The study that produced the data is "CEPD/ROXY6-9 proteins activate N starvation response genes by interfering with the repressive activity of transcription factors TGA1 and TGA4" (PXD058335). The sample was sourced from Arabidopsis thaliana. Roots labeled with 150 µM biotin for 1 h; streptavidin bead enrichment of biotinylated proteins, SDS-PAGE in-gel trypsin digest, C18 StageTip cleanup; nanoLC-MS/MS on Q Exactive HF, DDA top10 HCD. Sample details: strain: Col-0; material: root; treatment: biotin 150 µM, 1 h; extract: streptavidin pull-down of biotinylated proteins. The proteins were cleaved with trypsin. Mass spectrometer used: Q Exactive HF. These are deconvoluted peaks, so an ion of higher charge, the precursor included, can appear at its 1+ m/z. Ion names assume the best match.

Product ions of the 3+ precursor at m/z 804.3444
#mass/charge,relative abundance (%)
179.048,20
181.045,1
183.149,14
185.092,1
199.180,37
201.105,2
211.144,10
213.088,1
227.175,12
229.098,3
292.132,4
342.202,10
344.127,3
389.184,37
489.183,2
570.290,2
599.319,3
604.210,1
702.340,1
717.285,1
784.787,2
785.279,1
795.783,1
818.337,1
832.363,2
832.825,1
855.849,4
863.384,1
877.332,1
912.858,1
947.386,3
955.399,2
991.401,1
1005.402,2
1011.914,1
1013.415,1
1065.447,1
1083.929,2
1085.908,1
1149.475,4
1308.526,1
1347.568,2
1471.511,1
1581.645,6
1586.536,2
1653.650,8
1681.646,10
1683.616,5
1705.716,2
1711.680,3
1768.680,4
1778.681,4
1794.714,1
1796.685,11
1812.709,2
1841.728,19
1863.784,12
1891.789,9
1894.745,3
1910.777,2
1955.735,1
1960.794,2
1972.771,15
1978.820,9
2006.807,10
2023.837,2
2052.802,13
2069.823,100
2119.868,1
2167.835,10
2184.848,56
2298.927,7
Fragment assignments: 179.05 is y1, 292.13 is y2, 389.18 is y3, 599.32 is y5, 1308.53 is y11, 1581.65 is y13, 1841.73 is y15, 1972.77 is y16, 2069.82 is y17, 2184.85 is y18, 227.18 is b2, 342.20 is b3, 570.29 is b5, 1812.71 is b15, 1955.74 is y16-NH3, 2052.80 is y17-NH3, 2167.84 is y18-NH3, 199.18 is a2, 183.15 is internal PI-CO, 185.09 is internal DP-CO, 201.11 is internal PM-CO, 211.14 is internal PI, 213.09 is internal DP, 229.10 is internal PM, 344.13 is internal DPM, 489.18 is internal PMME
Peptide call: IIDPMMEC[Carbamidomethyl]LNEWNGAPIPIC[Carbamidomethyl] plus a calcium ion in place of two protons (+37.947 Da), site not determined (90%)